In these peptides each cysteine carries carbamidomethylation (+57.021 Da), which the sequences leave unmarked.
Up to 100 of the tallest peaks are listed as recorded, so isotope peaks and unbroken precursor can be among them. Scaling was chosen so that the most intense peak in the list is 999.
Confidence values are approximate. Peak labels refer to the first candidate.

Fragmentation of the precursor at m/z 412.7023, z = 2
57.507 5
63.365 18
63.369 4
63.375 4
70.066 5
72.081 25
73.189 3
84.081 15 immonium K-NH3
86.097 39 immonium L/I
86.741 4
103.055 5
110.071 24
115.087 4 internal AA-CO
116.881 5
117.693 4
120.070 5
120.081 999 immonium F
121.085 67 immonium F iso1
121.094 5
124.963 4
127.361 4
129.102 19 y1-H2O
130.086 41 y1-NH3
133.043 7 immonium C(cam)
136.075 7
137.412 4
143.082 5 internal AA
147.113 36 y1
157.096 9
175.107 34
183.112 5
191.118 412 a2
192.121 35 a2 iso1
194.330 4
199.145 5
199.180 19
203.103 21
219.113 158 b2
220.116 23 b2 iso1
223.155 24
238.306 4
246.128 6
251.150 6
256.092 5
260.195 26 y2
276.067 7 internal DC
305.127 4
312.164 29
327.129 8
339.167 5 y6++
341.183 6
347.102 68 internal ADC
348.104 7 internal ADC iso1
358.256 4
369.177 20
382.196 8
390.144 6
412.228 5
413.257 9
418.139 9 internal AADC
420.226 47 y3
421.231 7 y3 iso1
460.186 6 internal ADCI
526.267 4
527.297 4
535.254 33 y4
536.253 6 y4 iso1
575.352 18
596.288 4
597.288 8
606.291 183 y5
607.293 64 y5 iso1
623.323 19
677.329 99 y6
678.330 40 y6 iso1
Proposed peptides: {"FAADCIK": "99%"}
PTMs: only the fixed ones
Chemical formula: C36H57N9O11S
Calculated monoisotopic mass: 823.3898 Da
Error: +0.3 ppm
Organism: Psylliodes chrysocephalus
Precursor neutral mass: 823.390 Da
Order taken from the database: none

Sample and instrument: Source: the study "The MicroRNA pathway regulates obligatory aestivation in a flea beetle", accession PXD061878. organism=Psylliodes chrysocephalus. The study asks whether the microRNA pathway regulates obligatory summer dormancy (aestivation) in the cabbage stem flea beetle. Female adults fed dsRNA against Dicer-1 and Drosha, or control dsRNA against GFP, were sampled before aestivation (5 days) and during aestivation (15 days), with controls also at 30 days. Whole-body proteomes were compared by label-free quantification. Sample conditions: material: whole body, adult females (pool of 4). Cleaved with trypsin. MS2 spectra: HCD, acquired on Q Exactive.